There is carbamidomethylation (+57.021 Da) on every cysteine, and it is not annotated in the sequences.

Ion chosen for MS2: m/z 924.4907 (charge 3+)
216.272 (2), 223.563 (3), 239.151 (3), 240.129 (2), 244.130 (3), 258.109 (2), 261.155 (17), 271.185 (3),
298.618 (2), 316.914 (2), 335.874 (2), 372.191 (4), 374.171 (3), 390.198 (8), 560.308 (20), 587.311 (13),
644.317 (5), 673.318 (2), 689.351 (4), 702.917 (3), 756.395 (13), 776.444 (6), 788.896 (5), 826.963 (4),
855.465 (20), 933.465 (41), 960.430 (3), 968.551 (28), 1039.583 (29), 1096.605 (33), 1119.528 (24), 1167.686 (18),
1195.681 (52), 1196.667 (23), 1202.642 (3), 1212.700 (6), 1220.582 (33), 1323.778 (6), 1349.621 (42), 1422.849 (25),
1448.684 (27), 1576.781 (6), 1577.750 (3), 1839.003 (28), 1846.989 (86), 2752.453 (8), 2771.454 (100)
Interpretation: VRLGNSEVIAGVKVETGEPFEGLENK (99%)
Theoretical neutral mass: 2770.4501 Da
Precursor error: +0.1 ppm
Explained intensity: 78%
Bond coverage: 15 of 25
Taxon: Nitrososphaera viennensis
Observed mass: 2770.450 Da
Order taken from the database: V1-E7, G17-E18, P19-F20, G22-L23, N25-K26
Peak assignments: {"261.155": "y(2)", "390.198": "y(3)", "560.308": "y(5)", "689.351": "y(6)", "933.465": "y(8)", "1119.528": "y(10)", "1220.582": "y(11)", "1349.621": "y(12)", "1448.684": "y(13)", "1576.781": "y(14)", "788.896": "y(14)^2", "756.395": "b(7)", "855.465": "b(8)", "968.551": "b(9)", "1039.583": "b(10)", "1096.605": "b(11)", "1195.681": "b(12)", "1323.778": "b(13)", "1422.849": "b(14)", "776.444": "b(15)^2", "826.963": "b(16)^2", "1839.003": "b(18)", "244.130": "y(2)-NH3", "372.191": "y(3)-H2O", "239.151": "b(2)-NH3", "702.917": "b(14)-H2O^2", "1167.686": "a(12)", "2771.454": "precursor", "374.171": "internal EPF", "673.318": "internal PFEGLE"}

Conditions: Source species: Nitrososphaera viennensis EN76. Biomass filtered, bead-beating lysis, TRIzol protein extraction, methanol/acetone wash, in-solution Lys-C/trypsin digestion, desalting; 0.5 µg peptides on EASY-Spray C18, label-free DDA HCD on Q Exactive Plus. The sample: strain: EN76; material: cells; treatment: copper limitation (TETA chelator); time: 13 days; extract: TRIzol protein extract. Protease for the digest: trypsin. Mass spectrometer: Q Exactive Plus. These are deconvoluted peaks, so an ion of higher charge, the precursor included, can appear at its 1+ m/z.